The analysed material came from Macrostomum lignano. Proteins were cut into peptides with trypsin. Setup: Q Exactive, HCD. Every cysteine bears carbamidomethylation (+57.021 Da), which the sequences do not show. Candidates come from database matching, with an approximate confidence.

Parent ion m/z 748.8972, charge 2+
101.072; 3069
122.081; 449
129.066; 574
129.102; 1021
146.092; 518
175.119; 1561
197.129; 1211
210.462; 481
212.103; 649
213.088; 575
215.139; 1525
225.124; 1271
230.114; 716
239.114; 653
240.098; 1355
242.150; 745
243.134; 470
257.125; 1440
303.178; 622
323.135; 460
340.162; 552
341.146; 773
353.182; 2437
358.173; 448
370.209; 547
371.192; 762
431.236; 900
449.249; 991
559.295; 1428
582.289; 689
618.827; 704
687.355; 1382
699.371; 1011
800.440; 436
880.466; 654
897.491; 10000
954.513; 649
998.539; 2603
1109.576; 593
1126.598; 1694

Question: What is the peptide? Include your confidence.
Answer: ELQQTPLQQQQR (confident)

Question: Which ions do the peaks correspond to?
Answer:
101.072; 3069 [imm(Q)]
122.081; 449 [?]
129.066; 574 [?]
129.102; 1021 [?]
146.092; 518 [?]
175.119; 1561 [y1+]
197.129; 1211 [?]
210.462; 481 [?]
212.103; 649 [int. QT-H2O]
213.088; 575 [?]
215.139; 1525 [a2+]
225.124; 1271 [b2-H2O+]
230.114; 716 [int. QT]
239.114; 653 [?]
240.098; 1355 [?]
242.150; 745 [int. LQ]
243.134; 470 [b2+]
257.125; 1440 [int. QQ]
303.178; 622 [y2+]
323.135; 460 [?]
340.162; 552 [int. QQT-H2O]
341.146; 773 [?]
353.182; 2437 [b3-H2O+]
358.173; 448 [int. QQT]
370.209; 547 [int. LQQ]
371.192; 762 [b3+]
431.236; 900 [y3+]
449.249; 991 [y7++]
559.295; 1428 [y4+]
582.289; 689 [b5-H2O+]
618.827; 704 [y10-H2O++]
687.355; 1382 [y5+]
699.371; 1011 [?]
800.440; 436 [y6+]
880.466; 654 [y7-NH3+]
897.491; 10000 [y7+]
954.513; 649 [?]
998.539; 2603 [y8+]
1109.576; 593 [y9-NH3+]
1126.598; 1694 [y9+]

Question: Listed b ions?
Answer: b2 and b3.

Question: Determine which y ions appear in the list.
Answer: y1, y2, y3, y4, y5, y6, y7, y8 and y9.

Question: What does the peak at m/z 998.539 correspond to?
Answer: m/z: 998.539 | Ion: y8+ | Description: the last 8 residues (TPLQQQQR), charge 1+

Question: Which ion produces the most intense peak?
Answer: For m/z 897.491, the assignment is y7+: the last 7 residues (PLQQQQR), charge 1+.